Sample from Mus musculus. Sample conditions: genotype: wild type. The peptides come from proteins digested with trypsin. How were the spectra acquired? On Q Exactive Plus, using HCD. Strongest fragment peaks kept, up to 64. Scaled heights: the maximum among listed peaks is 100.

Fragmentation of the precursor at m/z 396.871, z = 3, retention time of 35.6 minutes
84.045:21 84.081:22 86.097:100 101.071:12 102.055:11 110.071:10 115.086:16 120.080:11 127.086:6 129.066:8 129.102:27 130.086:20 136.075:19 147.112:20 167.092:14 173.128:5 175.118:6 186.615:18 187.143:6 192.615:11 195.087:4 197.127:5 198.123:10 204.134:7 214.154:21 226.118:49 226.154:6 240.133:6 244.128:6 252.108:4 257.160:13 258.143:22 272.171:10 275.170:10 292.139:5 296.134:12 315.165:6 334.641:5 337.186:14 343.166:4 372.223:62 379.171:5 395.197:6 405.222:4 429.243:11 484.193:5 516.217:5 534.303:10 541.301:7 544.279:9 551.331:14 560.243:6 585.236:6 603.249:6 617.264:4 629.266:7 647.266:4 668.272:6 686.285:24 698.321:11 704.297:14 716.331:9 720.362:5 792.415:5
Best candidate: TTH(cam)YGSLPQK
Conf.: weak
Alternatives: (cam)-TTHYGSLPQK - very weak
The fragments leave the site open.
Precursor neutral mass: 1187.591 Da
Labelled peaks (first sequence):
ion	m/z
immonium L/I	86.097
y3	372.223
int. PQ	226.118
y1-H2O	129.102
b6-H2O	686.285
y2-NH3	258.143
immonium K-NH3	84.081
immonium Q-NH3	84.045
y1-NH3	130.086
y1	147.112
immonium Y	136.075
y3++	186.615
b6	704.297
y2-H2O	257.160
int. TH(cam)	296.134
immonium Q	101.071
y2	275.170
immonium H	110.071
int. PQ-CO	198.123
y9++	544.279
b4	560.243
int. TH(cam)YG	516.217
y7	792.415
b3-H2O	379.171
b5	617.264